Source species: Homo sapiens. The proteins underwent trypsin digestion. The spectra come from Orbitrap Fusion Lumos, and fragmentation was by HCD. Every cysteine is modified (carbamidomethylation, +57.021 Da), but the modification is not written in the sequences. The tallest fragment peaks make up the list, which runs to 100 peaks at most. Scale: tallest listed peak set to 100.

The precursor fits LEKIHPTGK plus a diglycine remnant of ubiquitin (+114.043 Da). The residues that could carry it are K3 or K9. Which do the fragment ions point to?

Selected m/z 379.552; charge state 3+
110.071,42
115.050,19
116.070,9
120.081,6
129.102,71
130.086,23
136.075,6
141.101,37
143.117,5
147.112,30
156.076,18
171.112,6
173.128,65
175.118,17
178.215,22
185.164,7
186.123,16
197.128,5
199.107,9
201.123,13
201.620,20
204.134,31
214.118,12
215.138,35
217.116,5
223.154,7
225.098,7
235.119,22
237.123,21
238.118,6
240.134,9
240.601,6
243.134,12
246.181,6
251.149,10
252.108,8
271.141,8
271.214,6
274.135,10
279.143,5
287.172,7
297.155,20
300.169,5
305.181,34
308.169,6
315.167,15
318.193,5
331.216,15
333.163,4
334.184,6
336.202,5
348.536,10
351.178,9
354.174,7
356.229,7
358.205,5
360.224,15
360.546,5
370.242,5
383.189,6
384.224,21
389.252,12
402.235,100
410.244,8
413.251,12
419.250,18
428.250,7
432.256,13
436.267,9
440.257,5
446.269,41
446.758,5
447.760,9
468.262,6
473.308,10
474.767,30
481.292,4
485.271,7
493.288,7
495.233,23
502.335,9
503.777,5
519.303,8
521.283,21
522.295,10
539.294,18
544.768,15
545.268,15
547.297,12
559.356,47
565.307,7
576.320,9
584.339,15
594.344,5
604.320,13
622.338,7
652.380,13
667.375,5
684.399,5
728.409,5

The site turns out to be K3: LEK(gg)IHPTGK. The modification must be on K3, not on K9, to fit y2 at 204.134, y3 at 305.181 and y4 at 402.235.

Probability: 99%
Explained peaks: {"110.071": "imm(H)", "129.102": "y1-H2O", "130.086": "y1-NH3", "147.112": "y1", "186.123": "y2-H2O", "201.620": "y4²⁺", "204.134": "y2", "215.138": "a2", "243.134": "b2", "287.172": "y3-H2O", "305.181": "y3", "384.224": "y4-H2O", "402.235": "y4", "447.760": "y7²⁺", "485.271": "b3", "493.288": "internal K(gg)IH", "521.283": "y5-H2O", "539.294": "y5", "652.380": "y6"}